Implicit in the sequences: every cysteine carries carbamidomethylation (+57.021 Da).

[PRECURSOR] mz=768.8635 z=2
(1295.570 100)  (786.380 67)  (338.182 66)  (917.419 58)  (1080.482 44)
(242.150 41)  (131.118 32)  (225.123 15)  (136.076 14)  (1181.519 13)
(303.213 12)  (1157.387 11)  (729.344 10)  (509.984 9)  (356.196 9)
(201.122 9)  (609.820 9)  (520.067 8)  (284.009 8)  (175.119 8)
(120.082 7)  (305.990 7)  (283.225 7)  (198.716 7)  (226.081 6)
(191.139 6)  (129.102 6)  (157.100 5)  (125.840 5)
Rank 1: LQNTYMGYLDYR [0.99]
Modifications: none | Theoretical neutral mass: 1535.7079 Da | Bond coverage: 7 of 11 | From protein: Glycosyltransferase 8 domain-containing protein 2 (GLT8D2, Q9H1C3) | Protein positions: 199-210
Annotation: 175.119 -> y1, 338.182 -> y2, 786.380 -> y6, 917.419 -> y7, 1080.482 -> y8, 1181.519 -> y9, 1295.570 -> y10, 242.150 -> b2, 356.196 -> b3, 225.123 -> b2-17, 136.076 -> immonium Y

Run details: Species of origin: Homo sapiens. Method used for fragmentation: HCD.